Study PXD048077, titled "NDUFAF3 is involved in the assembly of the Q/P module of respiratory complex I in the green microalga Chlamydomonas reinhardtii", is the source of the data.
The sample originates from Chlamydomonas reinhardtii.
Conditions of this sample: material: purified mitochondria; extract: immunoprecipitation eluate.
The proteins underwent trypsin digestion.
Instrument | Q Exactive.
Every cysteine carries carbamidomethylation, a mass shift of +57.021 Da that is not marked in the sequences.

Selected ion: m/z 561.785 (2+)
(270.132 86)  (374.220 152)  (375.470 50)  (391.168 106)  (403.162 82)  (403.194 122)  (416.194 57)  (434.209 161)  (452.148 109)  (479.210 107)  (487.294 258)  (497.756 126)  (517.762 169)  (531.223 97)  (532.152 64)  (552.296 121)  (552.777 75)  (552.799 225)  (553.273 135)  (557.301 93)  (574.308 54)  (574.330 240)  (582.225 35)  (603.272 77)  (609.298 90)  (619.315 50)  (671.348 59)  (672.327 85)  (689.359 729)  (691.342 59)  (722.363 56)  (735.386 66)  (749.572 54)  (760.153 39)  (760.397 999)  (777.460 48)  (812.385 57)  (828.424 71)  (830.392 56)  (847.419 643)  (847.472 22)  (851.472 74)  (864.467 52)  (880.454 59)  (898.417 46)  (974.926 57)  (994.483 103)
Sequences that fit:
1. AGFSADSLAQR 99%
PTMs: none
Chemical formula: C47H75N15O17
Intensity explained: 64%
Backbone bonds with an ion: 7 of 10
Source protein: Acetyl-coenzyme A synthetase (CHLRE_07g353450v5, A8JFR9)
Protein positions: 175-185
Organism: Chlamydomonas reinhardtii
Observed mass: 1121.555 Da
Peptide ends: one end was not made by the enzyme
Order not shown by the fragments: A1-G2, A9-R11
Peaks accounted for:
y3+: 374.220
b5-H2O+: 416.194
b5+: 434.209
y4+: 487.294
y9++: 497.756
b6-H2O+: 531.223
p-H2O++: 552.777
p-NH3++: 553.273
y5-NH3+: 557.301
y5+: 574.330
y6-H2O+: 671.348
y6-NH3+: 672.327
y6+: 689.359
y7+: 760.397
y8-NH3+: 830.392
y8+: 847.419
y9+: 994.483